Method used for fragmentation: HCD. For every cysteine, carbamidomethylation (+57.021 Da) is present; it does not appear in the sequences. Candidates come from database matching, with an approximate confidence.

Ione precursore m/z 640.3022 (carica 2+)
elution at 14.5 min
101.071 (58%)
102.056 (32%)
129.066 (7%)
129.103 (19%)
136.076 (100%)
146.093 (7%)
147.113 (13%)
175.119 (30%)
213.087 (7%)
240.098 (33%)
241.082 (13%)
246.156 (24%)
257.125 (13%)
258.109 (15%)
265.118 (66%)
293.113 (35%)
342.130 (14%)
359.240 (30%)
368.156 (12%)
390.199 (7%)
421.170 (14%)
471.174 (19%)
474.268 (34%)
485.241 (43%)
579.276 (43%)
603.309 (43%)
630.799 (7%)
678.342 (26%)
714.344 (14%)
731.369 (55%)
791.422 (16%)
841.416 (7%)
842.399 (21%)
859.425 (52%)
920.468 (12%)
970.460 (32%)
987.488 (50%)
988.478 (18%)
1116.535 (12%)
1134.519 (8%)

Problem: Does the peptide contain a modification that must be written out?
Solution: The answer is no.

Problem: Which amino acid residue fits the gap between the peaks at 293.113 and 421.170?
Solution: Gap of 128.057 observed, consistent with residue mass 128.059 for glutamine (Q).

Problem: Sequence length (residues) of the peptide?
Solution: Residues: 10.

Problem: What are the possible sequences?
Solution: {"YEQQQEDLAR": "almost certain"}

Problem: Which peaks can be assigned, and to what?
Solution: 175.119 -> y1+; 246.156 -> y2+; 359.240 -> y3+; 474.268 -> y4+; 603.309 -> y5+; 731.369 -> y6+; 859.425 -> y7+; 987.488 -> y8+; 1116.535 -> y9+; 293.113 -> b2+; 421.170 -> b3+; 714.344 -> y6-NH3+; 841.416 -> y7-H2O+; 842.399 -> y7-NH3+; 970.460 -> y8-NH3+; 485.241 -> y8-H2O++; 265.118 -> a2+; 240.098 -> internal-EQ-H2O; 257.125 -> internal-QQ; 258.109 -> internal-EQ; 101.071 -> imm. Q; 102.056 -> imm. E; 136.076 -> imm. Y

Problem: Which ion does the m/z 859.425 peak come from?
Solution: At m/z 859.425 the ion is y7+, which denotes the last 7 residues (QQEDLAR), charge 1+.

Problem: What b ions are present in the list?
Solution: b2 and b3.